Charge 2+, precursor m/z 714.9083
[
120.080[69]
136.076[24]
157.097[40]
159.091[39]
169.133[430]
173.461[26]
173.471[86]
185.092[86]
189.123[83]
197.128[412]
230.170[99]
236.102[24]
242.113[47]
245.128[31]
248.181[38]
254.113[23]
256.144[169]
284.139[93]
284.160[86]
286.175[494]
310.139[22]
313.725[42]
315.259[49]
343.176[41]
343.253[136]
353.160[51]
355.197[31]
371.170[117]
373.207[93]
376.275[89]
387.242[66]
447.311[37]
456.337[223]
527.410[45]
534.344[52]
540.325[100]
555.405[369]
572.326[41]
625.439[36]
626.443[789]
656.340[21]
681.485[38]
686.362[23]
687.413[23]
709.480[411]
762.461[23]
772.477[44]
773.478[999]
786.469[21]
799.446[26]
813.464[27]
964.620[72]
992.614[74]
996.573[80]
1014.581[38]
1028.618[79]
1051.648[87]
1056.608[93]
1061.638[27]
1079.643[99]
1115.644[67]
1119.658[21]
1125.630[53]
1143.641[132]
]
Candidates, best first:
1) (tmt)-ILVAM(ox)PWSPVA (prob. 99%)
PTMs: a TMT 6/10/11-plex tag on the N-terminus and oxidation on M5
Molecular formula: C65[13C]4H110N13[15N]O16S
Calculated mass: 1427.8049 Da
Bond coverage: 8 of 10
Protein match: NIPSNAP domain-containing protein (CTHT_0010700, G0S0N9)
Residues: 345-355
Protein's organism: Chaetomium thermophilum
Precursor neutral mass: 1427.802 Da
Peak assignments:
- b(5), 773.478
- b(4), 626.443
- y(3), 286.175
- internal PV-28, 169.133
- internal PV, 197.128
- b(5)-64, 709.480
- b(3), 555.405
- b(2), 456.337
- internal PW-28, 256.144
- b(1), 343.253
- b(8), 1143.641
- internal PWS, 371.170
- b(8)-64, 1079.643
- cleaved tag, 230.170
- internal PW, 284.139
- b(7), 1056.608
- y(4), 373.207
- internal SP, 185.092
- internal SPV, 284.160
- y(2), 189.123
- a(7), 1028.618
- b(7)-64, 992.614
- a(8), 1115.644
- b(8)-18, 1125.630
- internal PWS-18, 353.160
- a(1), 315.259
- a(3), 527.410
- internal SP-28, 157.097
- imm(W), 159.091
- y(4)-18, 355.197
- y(6), 656.340

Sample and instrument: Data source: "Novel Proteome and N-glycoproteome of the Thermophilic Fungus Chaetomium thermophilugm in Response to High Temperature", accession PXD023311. The sample material stems from Thermochaetoides thermophila. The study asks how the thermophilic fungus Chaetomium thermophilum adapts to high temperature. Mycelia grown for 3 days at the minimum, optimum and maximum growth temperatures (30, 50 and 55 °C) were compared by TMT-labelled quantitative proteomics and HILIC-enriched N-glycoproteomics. Experimental condition: strain: CGMCC 3.17990; material: mycelium; medium: CCM medium; time: 3 days growth; temperature: 30, 50 and 55 °C mixed in one TMT set; fraction: 15. enzyme=trypsin. Which instrument and fragmentation? Q Exactive Plus and HCD.